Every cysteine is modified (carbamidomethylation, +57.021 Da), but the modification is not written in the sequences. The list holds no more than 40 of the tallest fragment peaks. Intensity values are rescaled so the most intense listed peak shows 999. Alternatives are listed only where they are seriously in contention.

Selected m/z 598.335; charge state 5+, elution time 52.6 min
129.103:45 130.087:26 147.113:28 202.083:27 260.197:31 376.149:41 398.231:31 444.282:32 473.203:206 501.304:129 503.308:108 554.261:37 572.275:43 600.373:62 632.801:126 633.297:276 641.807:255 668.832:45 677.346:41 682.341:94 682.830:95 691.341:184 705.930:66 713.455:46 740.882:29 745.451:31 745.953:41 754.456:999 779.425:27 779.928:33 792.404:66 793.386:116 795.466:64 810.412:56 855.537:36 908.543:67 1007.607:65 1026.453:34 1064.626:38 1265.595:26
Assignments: 147.11: y1, 260.20: y2, 444.28: y4, 501.30: y5, 600.37: y6, 713.46: y7, 705.93: y13(2+), 754.46: y14(2+), 503.31: y14(3+), 810.41: b7, 641.81: b11(2+), 691.34: b12(2+), 740.88: b13(2+), 129.10: y1-18, 130.09: y1-17, 745.45: y14-18(2+), 792.40: b7-18, 793.39: b7-17, 632.80: b11-18(2+), 633.30: b11-17(2+), 682.34: b12-18(2+), 682.83: b12-17(2+), 376.15: internal PYD, 473.20: internal PPYD, 572.28: internal PPYDV, 745.95: y14-18(2+) M+1
Leading candidate: QKSTEHVPPYDVVPSMRPIILVGPSLK
Estimated confidence: 90%
Mods: none; Molecular formula: C136H223N35O38S; Calculated mass: 2986.6314 Da; Share of listed intensity explained: 85%; Bonds covered: 11 of 26; Source protein: Voltage-dependent L-type calcium channel subunit beta-1 (CACNB1, Q02641); Species: Homo sapiens

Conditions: Material from Homo sapiens was analysed. Proteolysis was carried out with trypsin. Fragmentation used: HCD.